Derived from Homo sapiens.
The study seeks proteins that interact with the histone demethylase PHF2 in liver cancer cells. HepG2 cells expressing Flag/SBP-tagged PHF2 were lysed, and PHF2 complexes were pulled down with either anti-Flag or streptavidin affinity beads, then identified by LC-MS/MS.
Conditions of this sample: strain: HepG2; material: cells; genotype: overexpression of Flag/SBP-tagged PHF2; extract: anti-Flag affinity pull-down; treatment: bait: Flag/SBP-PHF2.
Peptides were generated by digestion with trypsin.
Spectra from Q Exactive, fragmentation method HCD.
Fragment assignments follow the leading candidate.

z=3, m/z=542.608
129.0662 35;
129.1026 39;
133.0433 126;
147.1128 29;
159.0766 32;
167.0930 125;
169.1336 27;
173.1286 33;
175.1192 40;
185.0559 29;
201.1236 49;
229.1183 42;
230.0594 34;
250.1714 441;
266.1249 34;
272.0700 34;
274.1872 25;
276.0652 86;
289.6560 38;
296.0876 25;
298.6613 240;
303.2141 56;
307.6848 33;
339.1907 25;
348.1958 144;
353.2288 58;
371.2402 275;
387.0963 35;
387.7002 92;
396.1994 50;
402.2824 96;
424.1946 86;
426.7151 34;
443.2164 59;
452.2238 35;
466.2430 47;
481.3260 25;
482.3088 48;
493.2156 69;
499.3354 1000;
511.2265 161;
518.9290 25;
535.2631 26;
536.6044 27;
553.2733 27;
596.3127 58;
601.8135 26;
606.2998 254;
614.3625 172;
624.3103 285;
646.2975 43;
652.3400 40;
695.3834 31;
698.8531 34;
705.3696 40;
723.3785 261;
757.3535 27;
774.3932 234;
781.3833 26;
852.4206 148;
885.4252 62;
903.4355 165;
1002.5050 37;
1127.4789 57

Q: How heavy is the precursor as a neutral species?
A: Applying (m/z − 1.00728) × 3 yields 1624.802 Da.

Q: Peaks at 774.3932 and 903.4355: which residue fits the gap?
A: The residue matching the gap of 129.0423 is glutamate (E), residue mass 129.0426.

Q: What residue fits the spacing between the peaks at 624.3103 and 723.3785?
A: The residue mass of valine (V) is 99.0684, which matches the gap of 99.0682.

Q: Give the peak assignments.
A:
129.1026: y1-H2O
133.0433: imm C(cam)
147.1128: y1
159.0766: b2
173.1286: internal SI-CO
201.1236: internal SI
229.1183: internal VE
250.1714: y4^2
266.1249: internal AH[Carbamidomethyl]
276.0652: internal C[Carbamidomethyl]D
303.2141: y2
307.6848: y5^2
353.2288: internal PVR
387.7002: y6^2
396.1994: a4
402.2824: y3
424.1946: b4
426.7151: b8^2
443.2164: y7-H2O^2
452.2238: y7^2
466.2430: internal AH[Carbamidomethyl]SI
481.3260: y4-H2O
482.3088: y4-NH3
493.2156: b5-H2O
499.3354: y4
511.2265: b5
518.9290: y13^3
536.6044: precursor-H2O^3
596.3127: a6
601.8135: y10^2
606.2998: b6-H2O
614.3625: y5
624.3103: b6
695.3834: a7
698.8531: y11^2
705.3696: b7-H2O
723.3785: b7
774.3932: y6
852.4206: b8
885.4252: y7-H2O
903.4355: y7
1002.5050: y8
1127.4789: b10

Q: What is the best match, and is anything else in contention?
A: {"ASAH[Carbamidomethyl]SIVEC[Carbamidomethyl]DPVRK": "85%", "[Carbamidomethyl]-ASAHSIVEC[Carbamidomethyl]DPVRK": "5%"}